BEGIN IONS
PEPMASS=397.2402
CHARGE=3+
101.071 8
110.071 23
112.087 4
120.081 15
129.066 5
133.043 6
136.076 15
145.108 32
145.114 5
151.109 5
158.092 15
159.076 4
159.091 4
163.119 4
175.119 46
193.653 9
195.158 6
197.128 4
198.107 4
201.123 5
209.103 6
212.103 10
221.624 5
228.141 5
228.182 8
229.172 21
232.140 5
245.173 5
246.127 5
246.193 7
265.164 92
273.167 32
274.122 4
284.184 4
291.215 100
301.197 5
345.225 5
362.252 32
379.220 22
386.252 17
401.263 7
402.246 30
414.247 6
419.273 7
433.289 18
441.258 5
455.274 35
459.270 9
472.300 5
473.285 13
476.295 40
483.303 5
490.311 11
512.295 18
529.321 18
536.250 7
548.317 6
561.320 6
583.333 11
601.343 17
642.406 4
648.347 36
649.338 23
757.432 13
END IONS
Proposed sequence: [iTRAQ4plex]-RLDLDAAK[iTRAQ4plex]
Estimated confidence: 0.90
Next best: [iTRAQ4plex]-QLSQLGQK[iTRAQ4plex] (0.05)
Another sequence also explains some of the peaks.
Mods: an iTRAQ 4-plex tag on the N-terminus and an iTRAQ 4-plex tag on K8
Elemental formula: C46[13C]6H92N14[15N]2O15
Mass error: -6.9 ppm
Matched intensity: 38%
From protein: Endophilin-B1 (Sh3glb1, Q9JK48)
Organism: Mus musculus
Neutral mass: 1188.699 Da
Residues whose order the peaks leave open: L2-D3
Marked peaks under the best match:
mz,ion
112.087,R-17 immonium
145.108,cleaved tag
151.109,b1^2
265.164,b3^2
291.215,y1
345.225,y2-17
362.252,y2
379.220,b5^2
433.289,y3
512.295,b3-17
529.321,b3
548.317,y4
642.406,b4
757.432,b5

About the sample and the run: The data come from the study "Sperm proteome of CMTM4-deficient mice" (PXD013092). The material is from Mus musculus. The sample: material: sperm; itraq mix: Cmtm4 knockout and wild type. Proteolysis: trypsin. The mass spectrometer was Q Exactive.